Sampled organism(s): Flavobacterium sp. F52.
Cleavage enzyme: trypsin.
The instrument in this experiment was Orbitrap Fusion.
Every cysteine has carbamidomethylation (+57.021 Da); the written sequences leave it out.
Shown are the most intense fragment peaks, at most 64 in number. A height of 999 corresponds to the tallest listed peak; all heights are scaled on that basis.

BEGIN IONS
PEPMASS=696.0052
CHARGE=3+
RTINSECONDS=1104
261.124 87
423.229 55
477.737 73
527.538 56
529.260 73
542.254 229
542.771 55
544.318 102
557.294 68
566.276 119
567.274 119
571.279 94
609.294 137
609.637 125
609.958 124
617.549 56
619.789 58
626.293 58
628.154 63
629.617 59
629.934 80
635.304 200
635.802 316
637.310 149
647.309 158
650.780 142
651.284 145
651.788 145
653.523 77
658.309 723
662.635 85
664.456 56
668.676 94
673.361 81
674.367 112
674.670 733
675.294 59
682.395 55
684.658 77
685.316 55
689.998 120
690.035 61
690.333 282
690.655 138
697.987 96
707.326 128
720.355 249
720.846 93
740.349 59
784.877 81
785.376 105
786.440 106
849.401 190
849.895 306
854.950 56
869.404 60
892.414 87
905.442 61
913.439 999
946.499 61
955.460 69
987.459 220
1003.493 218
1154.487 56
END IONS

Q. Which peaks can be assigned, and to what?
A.
544.318 → y4+
673.361 → y5+
786.440 → y6+
1003.493 → y8+
635.304 → y10++
720.355 → y12++
784.877 → y13++
849.401 → y14++
913.439 → y15++
609.294 → y15+++
658.309 → y16+++
261.124 → b2+
647.309 → b5+
477.737 → b8++
542.254 → b9++
650.780 → b11++
707.326 → b12++
892.414 → b15++
626.293 → y10-H2O++
674.670 → precursor-CH4SO+++
689.998 → precursor-H2O+++
690.333 → precursor-NH3+++
651.284 → b11++ 13C
651.788 → b11++ 13C2
785.376 → y13++ 13C
849.895 → y14++ 13C

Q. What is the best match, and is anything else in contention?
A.
#1 IM[Oxidation]KEEGIHEGCIEQIQR (99%)